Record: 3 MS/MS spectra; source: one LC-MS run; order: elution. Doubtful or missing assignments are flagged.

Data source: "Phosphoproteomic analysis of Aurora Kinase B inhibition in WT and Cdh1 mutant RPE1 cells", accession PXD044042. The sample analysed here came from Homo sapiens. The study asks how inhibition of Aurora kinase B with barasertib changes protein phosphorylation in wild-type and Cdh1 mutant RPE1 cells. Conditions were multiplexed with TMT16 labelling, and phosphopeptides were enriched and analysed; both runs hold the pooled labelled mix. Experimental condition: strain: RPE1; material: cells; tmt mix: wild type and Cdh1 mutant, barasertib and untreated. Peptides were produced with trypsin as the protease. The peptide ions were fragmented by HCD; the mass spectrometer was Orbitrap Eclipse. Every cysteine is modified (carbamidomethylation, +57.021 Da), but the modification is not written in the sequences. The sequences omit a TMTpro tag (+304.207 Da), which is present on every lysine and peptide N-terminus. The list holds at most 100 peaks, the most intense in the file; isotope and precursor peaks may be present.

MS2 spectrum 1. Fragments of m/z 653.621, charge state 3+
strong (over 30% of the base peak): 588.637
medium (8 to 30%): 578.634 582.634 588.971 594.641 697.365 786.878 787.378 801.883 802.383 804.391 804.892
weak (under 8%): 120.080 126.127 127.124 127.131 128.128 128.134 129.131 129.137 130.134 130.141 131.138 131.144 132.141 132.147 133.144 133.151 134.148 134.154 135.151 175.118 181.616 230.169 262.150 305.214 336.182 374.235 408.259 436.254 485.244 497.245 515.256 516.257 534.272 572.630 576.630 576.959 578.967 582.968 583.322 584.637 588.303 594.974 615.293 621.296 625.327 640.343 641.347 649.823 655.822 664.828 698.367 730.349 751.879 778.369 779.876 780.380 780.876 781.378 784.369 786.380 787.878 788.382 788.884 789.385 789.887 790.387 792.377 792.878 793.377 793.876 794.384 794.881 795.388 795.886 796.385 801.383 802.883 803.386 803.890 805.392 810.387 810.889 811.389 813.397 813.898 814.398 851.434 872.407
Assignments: F immonium at 120.080, reporter at 126.127, reporter at 127.124, reporter at 127.131, reporter at 128.128, reporter at 128.134, reporter at 129.131, reporter at 129.137, reporter at 130.134, reporter at 130.141, reporter at 131.138, reporter at 131.144, reporter at 132.141, reporter at 132.147, reporter at 133.144, reporter at 133.151, reporter at 134.148, reporter at 134.154, reporter at 135.151, y1 at 175.118, y2 at 262.150, whole tag at 305.214, y6-98^2 at 336.182, a1 at 408.259, b1 at 436.254, y5-98 at 515.256, y5-98 iso1 at 516.257, b2 at 583.322, b3 at 640.343, b4 at 697.365, b4 iso1 at 698.367, b6 at 851.434
Candidate sequences:
* MFGGPGTAS(+79.97)RPSS(+79.97)SR - 40%
* MFGGPGTAS(+79.97)RPS(+79.97)SSR - 20%
* MFGGPGT(+79.97)ASRPSS(+79.97)SR - 15%
* MFGGPGT(+79.97)ASRPS(+79.97)SSR - 5%
* something unlisted - 20%
Too few site-determining ions to place the modification firmly.

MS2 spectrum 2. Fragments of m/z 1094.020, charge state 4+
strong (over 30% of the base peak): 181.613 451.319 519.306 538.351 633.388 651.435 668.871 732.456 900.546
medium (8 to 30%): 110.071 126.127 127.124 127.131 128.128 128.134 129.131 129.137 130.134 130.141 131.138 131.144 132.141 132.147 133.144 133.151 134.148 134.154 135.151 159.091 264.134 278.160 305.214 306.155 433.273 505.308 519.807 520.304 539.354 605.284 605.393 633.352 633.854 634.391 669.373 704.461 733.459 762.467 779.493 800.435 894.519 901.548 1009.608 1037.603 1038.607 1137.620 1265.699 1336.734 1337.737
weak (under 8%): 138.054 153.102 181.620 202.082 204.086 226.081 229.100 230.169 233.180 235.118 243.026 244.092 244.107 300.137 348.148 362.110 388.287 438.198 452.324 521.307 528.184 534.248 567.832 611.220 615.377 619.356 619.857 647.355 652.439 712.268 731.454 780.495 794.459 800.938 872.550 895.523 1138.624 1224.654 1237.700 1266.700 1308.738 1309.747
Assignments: H immonium at 110.071, reporter at 126.127, reporter at 127.124, reporter at 127.131, reporter at 128.128, reporter at 128.134, reporter at 129.131, reporter at 129.137, reporter at 130.134, reporter at 130.141, reporter at 131.138, reporter at 131.144, reporter at 132.141, reporter at 132.147, reporter at 133.144, reporter at 133.151, reporter at 134.148, reporter at 134.154, reporter at 135.151, W immonium at 159.091, internal-SN at 202.082, internal-PM at 229.100, internal-HP at 235.118, internal-DQ at 244.092, internal-GW at 244.107, internal-PMA at 300.137, whole tag at 305.214, internal-PAH at 306.155, internal-PPS(+79.97) at 362.110, b1 at 433.273, y1 at 451.319, y1 iso1 at 452.324, b7^2 at 519.306, b7^2 iso1 at 519.807, internal-PAHPM at 534.248, y2 at 538.351, y2 iso1 at 539.354, b8^2 at 567.832, internal-PAHPMA at 605.284, a3 at 605.393, b3-18 at 615.377, b9^2 at 633.352, b3 at 633.388, b9^2 iso1 at 633.854, b3 iso1 at 634.391, y3 at 651.435, y3 iso1 at 652.439, b10^2 at 668.871, b10^2 iso1 at 669.373, a4 at 704.461, b4 at 732.456, b4 iso1 at 733.459, y4-17 at 762.467, y4 at 779.493, y4 iso1 at 780.495, b13-98^2 at 800.435, b13-98^2 iso1 at 800.938, a6 at 872.550, y5 at 894.519, y5 iso1 at 895.523, b6 at 900.546, b6 iso1 at 901.548, a7 at 1009.608, b7 at 1037.603, b7 iso1 at 1038.607, y7 at 1137.620, y7 iso1 at 1138.624, y8 at 1224.654, a9 at 1237.700, b9 at 1265.699, b9 iso1 at 1266.700, a10 at 1308.738, a10 iso1 at 1309.747, b10 at 1336.734, b10 iso1 at 1337.737
Candidate sequences:
* QSLVPAHPMAPPS(+79.97)PSTTSSNNNSSSSSNSGWDQLSK - 85%
* something unlisted - 15%

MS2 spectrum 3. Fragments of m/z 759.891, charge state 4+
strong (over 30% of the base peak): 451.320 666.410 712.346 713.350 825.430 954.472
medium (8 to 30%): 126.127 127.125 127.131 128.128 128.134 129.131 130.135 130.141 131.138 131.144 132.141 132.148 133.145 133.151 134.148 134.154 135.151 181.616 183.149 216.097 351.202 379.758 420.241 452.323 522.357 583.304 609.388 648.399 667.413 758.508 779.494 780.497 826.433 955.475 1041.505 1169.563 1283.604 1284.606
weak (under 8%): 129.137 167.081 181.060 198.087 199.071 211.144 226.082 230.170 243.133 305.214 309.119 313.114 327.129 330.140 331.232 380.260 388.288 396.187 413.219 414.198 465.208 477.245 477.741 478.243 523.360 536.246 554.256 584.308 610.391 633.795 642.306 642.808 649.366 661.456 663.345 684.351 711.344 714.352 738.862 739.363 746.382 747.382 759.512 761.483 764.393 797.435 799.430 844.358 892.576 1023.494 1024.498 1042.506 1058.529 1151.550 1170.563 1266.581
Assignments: reporter at 126.127, reporter at 127.125, reporter at 127.131, reporter at 128.128, reporter at 128.134, reporter at 129.131, reporter at 129.137, reporter at 130.135, reporter at 130.141, reporter at 131.138, reporter at 131.144, reporter at 132.141, reporter at 132.148, reporter at 133.145, reporter at 133.151, reporter at 134.148, reporter at 134.154, reporter at 135.151, internal-PL-28 at 183.149, internal-SQ-18 at 198.087, internal-PL at 211.144, internal-SQ at 216.097, internal-EI at 243.133, whole tag at 305.214, internal-SQN at 330.140, internal-PTNT at 414.198, b1 at 420.241, y1 at 451.320, y1 iso1 at 452.323, y2 at 522.357, y2 iso1 at 523.360, b2 at 583.304, b2 iso1 at 584.308, y3 at 609.388, y3 iso1 at 610.391, y4-18 at 648.399, y4 at 666.410, y4 iso1 at 667.413, a3 at 684.351, b3 at 712.346, b3 iso1 at 713.350, b3 iso2 at 714.352, y5 at 779.494, y5 iso1 at 780.497, a4 at 797.435, b4 at 825.430, b4 iso1 at 826.433, y6 at 892.576, b5 at 954.472, b5 iso1 at 955.475, b6-18 at 1023.494, b6-18 iso1 at 1024.498, b6 at 1041.505, b6 iso1 at 1042.506, b7-18 at 1151.550, b7 at 1169.563, b7 iso1 at 1170.563, b8-17 at 1266.581, b8 at 1283.604, b8 iso1 at 1284.606
Candidate sequences:
* DYEIESQNPLAS(+79.97)PTNTLLGSAK - 85%
* DYEIESQNPLASPT(+79.97)NTLLGSAK - 10%
* DYEIESQNPLASPTNT(+79.97)LLGSAK - 5%
Too few site-determining ions to place the modification firmly.